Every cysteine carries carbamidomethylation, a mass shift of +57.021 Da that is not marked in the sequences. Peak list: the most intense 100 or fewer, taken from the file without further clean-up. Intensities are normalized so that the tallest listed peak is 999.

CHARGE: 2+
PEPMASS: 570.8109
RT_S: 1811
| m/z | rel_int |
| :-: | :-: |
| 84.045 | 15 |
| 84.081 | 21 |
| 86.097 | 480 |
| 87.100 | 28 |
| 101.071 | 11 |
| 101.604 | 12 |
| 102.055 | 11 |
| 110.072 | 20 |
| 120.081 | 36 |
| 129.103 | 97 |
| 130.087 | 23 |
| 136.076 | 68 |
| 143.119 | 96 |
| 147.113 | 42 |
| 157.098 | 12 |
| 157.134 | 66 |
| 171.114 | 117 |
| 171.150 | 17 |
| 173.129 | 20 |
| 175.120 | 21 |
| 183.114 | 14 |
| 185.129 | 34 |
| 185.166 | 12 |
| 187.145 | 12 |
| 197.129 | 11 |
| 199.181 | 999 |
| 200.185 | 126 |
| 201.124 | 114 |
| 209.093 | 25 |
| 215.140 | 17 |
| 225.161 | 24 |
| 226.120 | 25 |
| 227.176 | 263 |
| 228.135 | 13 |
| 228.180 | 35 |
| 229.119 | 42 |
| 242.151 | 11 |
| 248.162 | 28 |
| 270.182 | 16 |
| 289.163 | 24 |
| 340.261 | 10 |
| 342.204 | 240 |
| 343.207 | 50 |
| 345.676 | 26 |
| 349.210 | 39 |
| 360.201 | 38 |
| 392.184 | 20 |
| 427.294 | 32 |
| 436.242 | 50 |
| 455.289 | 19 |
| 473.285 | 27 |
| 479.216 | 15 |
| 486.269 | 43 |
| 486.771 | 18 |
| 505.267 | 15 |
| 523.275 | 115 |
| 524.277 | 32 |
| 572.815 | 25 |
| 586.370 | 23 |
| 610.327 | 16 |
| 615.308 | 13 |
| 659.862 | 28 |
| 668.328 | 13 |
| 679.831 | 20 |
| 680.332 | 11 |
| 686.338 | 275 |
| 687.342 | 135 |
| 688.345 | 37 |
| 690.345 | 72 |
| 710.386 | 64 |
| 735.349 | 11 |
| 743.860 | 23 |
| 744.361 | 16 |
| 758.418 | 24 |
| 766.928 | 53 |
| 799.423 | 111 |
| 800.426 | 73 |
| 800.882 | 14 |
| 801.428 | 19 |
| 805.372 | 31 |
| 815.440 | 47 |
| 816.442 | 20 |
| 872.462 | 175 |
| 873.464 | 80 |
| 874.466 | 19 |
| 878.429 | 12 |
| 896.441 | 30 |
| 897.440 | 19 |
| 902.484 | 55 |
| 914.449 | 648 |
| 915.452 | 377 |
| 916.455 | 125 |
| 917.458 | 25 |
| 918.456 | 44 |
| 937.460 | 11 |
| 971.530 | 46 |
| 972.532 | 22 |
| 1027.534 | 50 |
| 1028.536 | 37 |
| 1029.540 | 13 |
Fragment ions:
m/z 147.113: y1 +K
m/z 248.162: y2 +T
m/z 349.210: y3 +T
m/z 436.242: y4 +S
m/z 523.275: y5 +S
m/z 686.338: y6 +Y
m/z 799.423: y7 +I
m/z 914.449: y8 +D
m/z 1027.534: y9 +I
m/z 227.176: b2 +LI
m/z 342.204: b3 +D
m/z 455.289: b4 +I
m/z 129.103: y1-H2O
m/z 130.087: y1-NH3
m/z 505.267: y5-H2O
m/z 668.328: y6-H2O
m/z 896.441: y8-H2O
m/z 199.181: a2
m/z 427.294: a4
m/z 201.124: int ID-CO
m/z 229.119: int ID
m/z 392.184: int DIY
m/z 479.216: int DIYS
m/z 84.081: immonium K-NH3
m/z 86.097: immonium L/I
m/z 136.076: immonium Y
m/z 87.100: immonium L/I iso1
m/z 200.185: a2 iso1
m/z 228.180: b2 iso1
m/z 343.207: b3 iso1
m/z 524.277: y5 iso1
m/z 687.342: y6 iso1
m/z 688.345: y6 iso2
m/z 800.426: y7 iso1
m/z 801.428: y7 iso2
m/z 897.440: y8-H2O iso1
m/z 915.452: y8 iso1
m/z 916.455: y8 iso2
m/z 917.458: y8 iso3
m/z 1028.536: y9 iso1
m/z 1029.540: y9 iso2
Leading candidate: LIDIYSSTTK (prob. 99%)
Monoisotopic mass: 1139.6074 Da
Precursor neutral mass: 1139.607 Da
Order not fixed by the main ion series: none

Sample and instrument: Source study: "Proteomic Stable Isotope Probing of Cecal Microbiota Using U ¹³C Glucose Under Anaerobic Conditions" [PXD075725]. Recorded for this sample: organism: mouse cecal microbiota; treatment: 100% U-13C glucose labelling; medium: deoxygenated M9 medium with 0.3 g/L sodium thioglycolate; setting: anaerobic incubation. The protease here was trypsin. Fragmentation was carried out by HCD, with Orbitrap Fusion Lumos as the instrument.